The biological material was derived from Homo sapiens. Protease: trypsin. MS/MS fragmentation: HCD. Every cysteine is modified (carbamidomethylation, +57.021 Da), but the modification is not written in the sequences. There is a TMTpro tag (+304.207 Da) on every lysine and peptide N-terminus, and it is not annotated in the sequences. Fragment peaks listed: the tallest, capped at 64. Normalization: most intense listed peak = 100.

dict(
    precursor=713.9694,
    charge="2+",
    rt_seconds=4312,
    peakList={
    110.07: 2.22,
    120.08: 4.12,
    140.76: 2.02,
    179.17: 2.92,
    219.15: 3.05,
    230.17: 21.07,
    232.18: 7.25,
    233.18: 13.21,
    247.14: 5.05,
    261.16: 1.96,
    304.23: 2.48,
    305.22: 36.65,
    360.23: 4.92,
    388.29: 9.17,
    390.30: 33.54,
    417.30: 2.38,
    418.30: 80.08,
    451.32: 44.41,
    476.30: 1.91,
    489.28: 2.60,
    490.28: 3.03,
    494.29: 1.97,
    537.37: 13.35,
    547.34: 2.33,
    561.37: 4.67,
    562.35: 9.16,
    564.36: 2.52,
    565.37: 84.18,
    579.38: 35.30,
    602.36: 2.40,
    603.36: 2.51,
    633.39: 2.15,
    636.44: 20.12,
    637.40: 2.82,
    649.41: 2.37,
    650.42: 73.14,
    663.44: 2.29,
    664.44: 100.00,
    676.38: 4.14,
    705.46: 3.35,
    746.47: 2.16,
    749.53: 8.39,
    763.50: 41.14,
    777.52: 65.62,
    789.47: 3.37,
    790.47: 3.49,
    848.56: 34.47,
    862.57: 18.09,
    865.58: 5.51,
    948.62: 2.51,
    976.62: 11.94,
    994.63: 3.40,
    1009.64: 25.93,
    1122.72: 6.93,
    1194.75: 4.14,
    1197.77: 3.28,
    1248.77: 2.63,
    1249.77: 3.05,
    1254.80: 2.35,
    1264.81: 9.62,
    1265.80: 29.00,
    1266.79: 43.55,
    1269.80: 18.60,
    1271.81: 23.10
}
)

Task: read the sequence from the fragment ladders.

The uncharged mass of the precursor at m/z 713.9694 (2+) is 1425.924 Da.

y-ion series, C-terminus onward, starting at 19.018 (water plus a proton):
y1 451.32: +432.30 = K(+304.21)
y2 579.38: +128.06 = Q
y3 650.42: +71.04 = A
y4 763.50: +113.08 = L/I
y5 862.57: +99.07 = V
y6 1009.64: +147.07 = F
Subtracting the last y ion from MH+: 417.29 = L/I with the terminal +304.21

Start at 1.007 (a proton) and follow the b series from the N-terminus:
b1 418.30: +417.29 = L/I with the terminal +304.21
b2 565.37: +147.07 = F
b3 664.44: +99.07 = V
b4 777.52: +113.08 = L/I
b5 848.56: +71.04 = A
b6 976.62: +128.06 = Q
Beyond the last b ion, up to the whole peptide (MH+, less water): 432.30 = K(+304.21)

Peptide: LFVIAQK | calculated mass: 1425.920 Da. These steps cannot tell L from I.

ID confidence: high, 99%
What each peak is:
  451.32 y1
  579.38 y2
  650.42 y3
  763.50 y4
  862.57 y5
  1009.64 y6
  418.30 b1
  565.37 b2
  664.44 b3
  777.52 b4
  848.56 b5
  976.62 b6
  561.37 y2-H2O
  562.35 y2-NH3
  633.39 y3-NH3
  746.47 y4-NH3
  390.30 a1
  537.37 a2
  636.44 a3
  749.53 a4
  948.62 a6
  705.46 precursor-NH3++
  219.15 internal FV-CO
  247.14 internal FV
  360.23 internal FVI
  120.08 F immonium
  305.22 tag ion